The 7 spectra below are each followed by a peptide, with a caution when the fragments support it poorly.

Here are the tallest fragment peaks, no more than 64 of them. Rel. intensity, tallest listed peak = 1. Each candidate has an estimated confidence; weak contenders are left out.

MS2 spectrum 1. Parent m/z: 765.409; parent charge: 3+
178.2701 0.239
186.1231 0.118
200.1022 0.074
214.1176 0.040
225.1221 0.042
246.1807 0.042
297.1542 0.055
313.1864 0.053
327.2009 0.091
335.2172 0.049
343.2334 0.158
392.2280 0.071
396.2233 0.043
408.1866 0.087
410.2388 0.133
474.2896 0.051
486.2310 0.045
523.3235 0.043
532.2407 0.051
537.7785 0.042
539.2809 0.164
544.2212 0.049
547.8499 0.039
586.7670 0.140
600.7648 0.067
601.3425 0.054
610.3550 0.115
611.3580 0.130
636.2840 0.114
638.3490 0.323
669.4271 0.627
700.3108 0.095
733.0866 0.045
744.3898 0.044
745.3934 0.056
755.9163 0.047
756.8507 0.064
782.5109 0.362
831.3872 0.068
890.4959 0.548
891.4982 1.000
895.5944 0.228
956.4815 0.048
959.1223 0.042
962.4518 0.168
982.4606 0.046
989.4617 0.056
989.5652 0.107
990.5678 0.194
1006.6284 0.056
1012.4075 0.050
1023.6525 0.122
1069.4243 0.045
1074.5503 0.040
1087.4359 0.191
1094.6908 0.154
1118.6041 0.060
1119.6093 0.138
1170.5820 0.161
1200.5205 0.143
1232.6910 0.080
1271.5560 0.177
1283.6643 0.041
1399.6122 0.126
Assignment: NVFRNS[+79.9663]MTGIAQILPTKPVK
Assignment confidence: 95%
Residues the ladder does not order: N1-V2, F3-G9, P15-K17
Interpreted peaks:
178.2701 0.239 "?"
186.1231 0.118 "a2"
200.1022 0.074 "internal AQ"
214.1176 0.040 "b2"
225.1221 0.042 "?"
246.1807 0.042 "y2"
297.1542 0.055 "?"
313.1864 0.053 "internal IAQ"
327.2009 0.091 "internal PTK"
335.2172 0.049 "y6++"
343.2334 0.158 "y3"
392.2280 0.071 "?"
396.2233 0.043 "?"
408.1866 0.087 "?"
410.2388 0.133 "?"
474.2896 0.051 "?"
486.2310 0.045 "?"
523.3235 0.043 "internal PTKPV"
532.2407 0.051 "?"
537.7785 0.042 "?"
539.2809 0.164 "?"
544.2212 0.049 "b9++"
547.8499 0.039 "y10++"
586.7670 0.140 "?"
600.7648 0.067 "b10++"
601.3425 0.054 "?"
610.3550 0.115 "?"
611.3580 0.130 "?"
636.2840 0.114 "b11++"
638.3490 0.323 "?"
669.4271 0.627 "y6"
700.3108 0.095 "b12++"
733.0866 0.045 "?"
744.3898 0.044 "?"
745.3934 0.056 "?"
755.9163 0.047 "?"
756.8507 0.064 "b13++"
782.5109 0.362 "y7"
831.3872 0.068 "b7-H3PO4"
890.4959 0.548 "?"
891.4982 1.000 "?"
895.5944 0.228 "y8"
956.4815 0.048 "?"
959.1223 0.042 "?"
962.4518 0.168 "?"
982.4606 0.046 "?"
989.4617 0.056 "b9-H3PO4"
989.5652 0.107 "?"
990.5678 0.194 "?"
1006.6284 0.056 "y9-NH3"
1012.4075 0.050 "b8-H2O"
1023.6525 0.122 "y9"
1069.4243 0.045 "b9-H2O"
1074.5503 0.040 "b19++"
1087.4359 0.191 "b9"
1094.6908 0.154 "y10"
1118.6041 0.060 "?"
1119.6093 0.138 "?"
1170.5820 0.161 "?"
1200.5205 0.143 "b10"
1232.6910 0.080 "?"
1271.5560 0.177 "b11"
1283.6643 0.041 "?"
1399.6122 0.126 "b12"

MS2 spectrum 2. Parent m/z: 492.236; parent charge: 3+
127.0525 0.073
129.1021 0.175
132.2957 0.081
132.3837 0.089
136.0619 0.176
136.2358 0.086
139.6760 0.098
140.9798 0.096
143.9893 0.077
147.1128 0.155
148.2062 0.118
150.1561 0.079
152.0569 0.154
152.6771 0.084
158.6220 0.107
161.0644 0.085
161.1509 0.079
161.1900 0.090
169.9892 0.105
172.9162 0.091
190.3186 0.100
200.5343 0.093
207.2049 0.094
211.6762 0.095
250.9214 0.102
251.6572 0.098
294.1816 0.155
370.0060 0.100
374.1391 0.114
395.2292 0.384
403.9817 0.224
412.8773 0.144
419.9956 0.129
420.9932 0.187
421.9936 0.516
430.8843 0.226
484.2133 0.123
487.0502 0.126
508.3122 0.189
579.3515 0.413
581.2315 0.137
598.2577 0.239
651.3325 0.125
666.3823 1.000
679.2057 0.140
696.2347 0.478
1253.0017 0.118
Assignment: NKS[+79.9663]DGNISALTFK
Assignment confidence: 99%
Residues the ladder does not order: N1-N6
Interpreted peaks:
127.0525 0.073 "?"
129.1021 0.175 "y1-H2O"
132.2957 0.081 "?"
132.3837 0.089 "?"
136.0619 0.176 "?"
136.2358 0.086 "?"
139.6760 0.098 "?"
140.9798 0.096 "?"
143.9893 0.077 "?"
147.1128 0.155 "y1"
148.2062 0.118 "?"
150.1561 0.079 "?"
152.0569 0.154 "?"
152.6771 0.084 "?"
158.6220 0.107 "?"
161.0644 0.085 "?"
161.1509 0.079 "?"
161.1900 0.090 "?"
169.9892 0.105 "?"
172.9162 0.091 "?"
190.3186 0.100 "?"
200.5343 0.093 "?"
207.2049 0.094 "?"
211.6762 0.095 "?"
250.9214 0.102 "?"
251.6572 0.098 "?"
294.1816 0.155 "y2"
370.0060 0.100 "?"
374.1391 0.114 "?"
395.2292 0.384 "y3"
403.9817 0.224 "?"
412.8773 0.144 "?"
419.9956 0.129 "?"
420.9932 0.187 "?"
421.9936 0.516 "?"
430.8843 0.226 "?"
484.2133 0.123 "?"
487.0502 0.126 "?"
508.3122 0.189 "y4"
579.3515 0.413 "y5"
581.2315 0.137 "?"
598.2577 0.239 "b6-H3PO4"
651.3325 0.125 "?"
666.3823 1.000 "y6"
679.2057 0.140 "b6-NH3"
696.2347 0.478 "b6"
1253.0017 0.118 "?"

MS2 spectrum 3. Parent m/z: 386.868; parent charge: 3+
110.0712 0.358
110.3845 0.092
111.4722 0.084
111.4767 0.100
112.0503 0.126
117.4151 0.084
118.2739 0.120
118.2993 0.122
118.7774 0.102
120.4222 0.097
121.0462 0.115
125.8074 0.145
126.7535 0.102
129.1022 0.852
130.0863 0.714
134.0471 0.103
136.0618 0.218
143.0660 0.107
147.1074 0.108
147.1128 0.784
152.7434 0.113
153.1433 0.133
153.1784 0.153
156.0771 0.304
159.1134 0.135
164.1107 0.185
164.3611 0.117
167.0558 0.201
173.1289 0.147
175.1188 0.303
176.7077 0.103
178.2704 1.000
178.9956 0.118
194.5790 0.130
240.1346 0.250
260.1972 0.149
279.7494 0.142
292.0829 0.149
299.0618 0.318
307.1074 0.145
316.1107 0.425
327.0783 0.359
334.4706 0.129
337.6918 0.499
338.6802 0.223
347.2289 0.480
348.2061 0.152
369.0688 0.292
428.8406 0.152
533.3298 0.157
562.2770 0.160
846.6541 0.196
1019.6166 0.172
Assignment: unidentified

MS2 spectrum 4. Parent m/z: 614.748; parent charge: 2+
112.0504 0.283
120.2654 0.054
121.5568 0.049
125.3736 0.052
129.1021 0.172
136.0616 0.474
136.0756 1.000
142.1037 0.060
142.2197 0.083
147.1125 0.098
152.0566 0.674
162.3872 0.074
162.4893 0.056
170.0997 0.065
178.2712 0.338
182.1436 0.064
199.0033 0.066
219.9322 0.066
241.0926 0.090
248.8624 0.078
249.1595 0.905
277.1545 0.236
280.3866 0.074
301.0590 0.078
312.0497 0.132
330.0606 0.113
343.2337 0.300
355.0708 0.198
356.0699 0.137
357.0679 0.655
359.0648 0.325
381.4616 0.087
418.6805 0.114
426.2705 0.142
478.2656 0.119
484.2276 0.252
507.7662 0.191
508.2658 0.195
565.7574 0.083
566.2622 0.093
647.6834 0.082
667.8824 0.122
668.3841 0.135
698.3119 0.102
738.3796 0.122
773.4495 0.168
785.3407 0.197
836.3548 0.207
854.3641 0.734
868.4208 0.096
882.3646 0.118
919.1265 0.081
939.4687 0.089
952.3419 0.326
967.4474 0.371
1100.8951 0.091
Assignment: YLS[+79.9663]SSST[+79.9663]PVK
Assignment confidence: 75%
Other candidates: YLSS[+79.9663]SST[+79.9663]PVK, probability 5%; YLS[+79.9663]SSS[+79.9663]TPVK, probability 5%; YLS[+79.9663]SS[+79.9663]STPVK, probability 5%
The site of the modification is ambiguous.
Interpreted peaks, assuming the first:
112.0504 0.283 "?"
120.2654 0.054 "?"
121.5568 0.049 "?"
125.3736 0.052 "?"
129.1021 0.172 "y1-H2O"
136.0616 0.474 "?"
136.0756 1.000 "Y immonium"
142.1037 0.060 "?"
142.2197 0.083 "?"
147.1125 0.098 "y1"
152.0566 0.674 "?"
162.3872 0.074 "?"
162.4893 0.056 "?"
170.0997 0.065 "?"
178.2712 0.338 "?"
182.1436 0.064 "?"
199.0033 0.066 "?"
219.9322 0.066 "?"
241.0926 0.090 "?"
248.8624 0.078 "?"
249.1595 0.905 "a2"
277.1545 0.236 "b2"
280.3866 0.074 "?"
301.0590 0.078 "?"
312.0497 0.132 "?"
330.0606 0.113 "?"
343.2337 0.300 "y3"
355.0708 0.198 "?"
356.0699 0.137 "?"
357.0679 0.655 "?"
359.0648 0.325 "?"
381.4616 0.087 "?"
418.6805 0.114 "?"
426.2705 0.142 "y4-H3PO4"
478.2656 0.119 "?"
484.2276 0.252 "y9-H3PO4++"
507.7662 0.191 "?"
508.2658 0.195 "?"
565.7574 0.083 "prec-H3PO4++"
566.2622 0.093 "prec-H3PO4++ M+1"
647.6834 0.082 "?"
667.8824 0.122 "?"
668.3841 0.135 "?"
698.3119 0.102 "y6"
738.3796 0.122 "?"
773.4495 0.168 "?"
785.3407 0.197 "y7"
836.3548 0.207 "?"
854.3641 0.734 "y8-H3PO4"
868.4208 0.096 "?"
882.3646 0.118 "?"
919.1265 0.081 "?"
939.4687 0.089 "?"
952.3419 0.326 "y8"
967.4474 0.371 "y9-H3PO4"
1100.8951 0.091 "?"

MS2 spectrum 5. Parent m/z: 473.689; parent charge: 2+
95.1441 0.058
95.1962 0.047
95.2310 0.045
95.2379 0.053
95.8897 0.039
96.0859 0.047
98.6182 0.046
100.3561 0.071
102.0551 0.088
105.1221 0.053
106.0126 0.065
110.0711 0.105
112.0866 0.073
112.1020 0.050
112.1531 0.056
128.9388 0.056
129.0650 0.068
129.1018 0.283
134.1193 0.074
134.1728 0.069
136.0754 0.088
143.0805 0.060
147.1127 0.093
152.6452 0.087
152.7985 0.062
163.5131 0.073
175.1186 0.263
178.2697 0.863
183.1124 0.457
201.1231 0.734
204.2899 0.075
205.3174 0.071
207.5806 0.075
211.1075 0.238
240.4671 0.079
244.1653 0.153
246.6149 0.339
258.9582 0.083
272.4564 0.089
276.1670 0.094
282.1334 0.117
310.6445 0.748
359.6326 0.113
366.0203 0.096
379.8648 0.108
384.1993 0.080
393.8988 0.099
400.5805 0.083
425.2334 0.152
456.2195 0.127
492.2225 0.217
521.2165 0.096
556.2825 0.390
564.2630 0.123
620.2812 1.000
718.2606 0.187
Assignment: EVGAS[+79.9663]M[+15.9949]TR
Assignment confidence: 98%
Residues the ladder does not order: E1-V2, G3-M6
Interpreted peaks:
95.1441 0.058 "?"
95.1962 0.047 "?"
95.2310 0.045 "?"
95.2379 0.053 "?"
95.8897 0.039 "?"
96.0859 0.047 "?"
98.6182 0.046 "?"
100.3561 0.071 "?"
102.0551 0.088 "a1"
105.1221 0.053 "?"
106.0126 0.065 "?"
110.0711 0.105 "?"
112.0866 0.073 "R-NH3 immonium"
112.1020 0.050 "?"
112.1531 0.056 "?"
128.9388 0.056 "?"
129.0650 0.068 "internal GA"
129.1018 0.283 "?"
134.1193 0.074 "?"
134.1728 0.069 "?"
136.0754 0.088 "?"
143.0805 0.060 "?"
147.1127 0.093 "?"
152.6452 0.087 "?"
152.7985 0.062 "?"
163.5131 0.073 "?"
175.1186 0.263 "y1"
178.2697 0.863 "?"
183.1124 0.457 "?"
201.1231 0.734 "a2"
204.2899 0.075 "?"
205.3174 0.071 "?"
207.5806 0.075 "?"
211.1075 0.238 "b2-H2O"
240.4671 0.079 "?"
244.1653 0.153 "?"
246.6149 0.339 "y4-H3PO4++"
258.9582 0.083 "?"
272.4564 0.089 "?"
276.1670 0.094 "y2"
282.1334 0.117 "y5-H3PO4++"
310.6445 0.748 "y6-H3PO4++"
359.6326 0.113 "y6++"
366.0203 0.096 "?"
379.8648 0.108 "?"
384.1993 0.080 "?"
393.8988 0.099 "?"
400.5805 0.083 "?"
425.2334 0.152 "?"
456.2195 0.127 "?"
492.2225 0.217 "y4-H3PO4"
521.2165 0.096 "?"
556.2825 0.390 "?"
564.2630 0.123 "?"
620.2812 1.000 "y6-H3PO4"
718.2606 0.187 "y6"

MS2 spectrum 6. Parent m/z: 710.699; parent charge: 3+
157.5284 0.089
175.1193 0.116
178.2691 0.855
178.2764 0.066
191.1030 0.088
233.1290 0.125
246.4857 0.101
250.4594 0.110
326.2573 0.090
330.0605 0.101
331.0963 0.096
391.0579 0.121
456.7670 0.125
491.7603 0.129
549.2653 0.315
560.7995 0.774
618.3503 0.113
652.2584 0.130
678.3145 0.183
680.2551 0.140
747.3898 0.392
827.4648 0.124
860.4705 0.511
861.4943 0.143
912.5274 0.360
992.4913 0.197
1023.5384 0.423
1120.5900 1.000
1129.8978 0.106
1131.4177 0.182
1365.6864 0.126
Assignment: not identified

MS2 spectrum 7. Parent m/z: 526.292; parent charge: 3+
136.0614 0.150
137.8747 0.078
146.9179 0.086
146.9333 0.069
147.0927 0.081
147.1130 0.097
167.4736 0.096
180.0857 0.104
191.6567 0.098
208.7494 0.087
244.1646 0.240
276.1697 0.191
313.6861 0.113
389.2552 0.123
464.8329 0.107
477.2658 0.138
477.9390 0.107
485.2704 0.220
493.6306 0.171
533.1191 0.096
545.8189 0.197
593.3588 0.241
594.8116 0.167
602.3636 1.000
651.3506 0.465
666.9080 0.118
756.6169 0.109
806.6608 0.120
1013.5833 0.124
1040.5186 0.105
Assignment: unassigned

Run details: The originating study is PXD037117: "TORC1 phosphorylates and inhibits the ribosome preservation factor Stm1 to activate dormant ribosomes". Species in the dataset: Saccharomyces cerevisiae and Homo sapiens. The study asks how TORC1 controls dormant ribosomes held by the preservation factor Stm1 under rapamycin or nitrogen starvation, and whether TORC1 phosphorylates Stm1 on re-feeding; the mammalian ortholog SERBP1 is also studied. Spectra were acquired on Orbitrap Fusion Lumos.